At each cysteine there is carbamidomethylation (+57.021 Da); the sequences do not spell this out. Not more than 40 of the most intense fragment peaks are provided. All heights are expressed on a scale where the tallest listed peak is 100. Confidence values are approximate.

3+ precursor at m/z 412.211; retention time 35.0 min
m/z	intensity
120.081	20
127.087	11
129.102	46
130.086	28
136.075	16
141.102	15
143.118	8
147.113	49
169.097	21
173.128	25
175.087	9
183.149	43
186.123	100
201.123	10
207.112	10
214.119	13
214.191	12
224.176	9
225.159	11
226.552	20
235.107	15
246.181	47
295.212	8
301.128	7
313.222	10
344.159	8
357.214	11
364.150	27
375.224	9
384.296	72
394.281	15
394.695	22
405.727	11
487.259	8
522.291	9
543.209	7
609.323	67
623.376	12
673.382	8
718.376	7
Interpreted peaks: 120.081: immonium F | 129.102: y1-H2O | 130.086: y1-NH3 | 136.075: immonium Y | 147.113: y1 | 246.181: y2 | 405.727: y7++ | 487.259: y8++ | 673.382: y6
First choice: NFYHAQDIVK
Est. probability: 99%
Other contenders: nothing close
PTMs: none; Calculated monoisotopic mass: 1233.6142 Da; Share of listed intensity explained: 27%; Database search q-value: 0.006; From protein: NAD(FAD)-dependent dehydrogenase (Ferpe_0639, H9UB75); Position in protein: 134-143; Protein's organism: Fervidobacterium pennivorans; Observed mass: 1233.611 Da; Order not fixed by the main ion series: N1-F2, A5-I8

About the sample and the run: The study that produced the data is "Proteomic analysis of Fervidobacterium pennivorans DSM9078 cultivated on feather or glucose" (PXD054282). The biological material was derived from Fervidobacterium pennivorans DSM 9078. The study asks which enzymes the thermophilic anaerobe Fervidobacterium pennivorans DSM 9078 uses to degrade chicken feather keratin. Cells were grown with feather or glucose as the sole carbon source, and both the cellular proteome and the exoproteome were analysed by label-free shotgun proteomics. Sample conditions: strain: DSM 9078; genome: CP003260. For digestion, trypsin was used. The mass spectrometer used for acquisition was Orbitrap Exploris 480.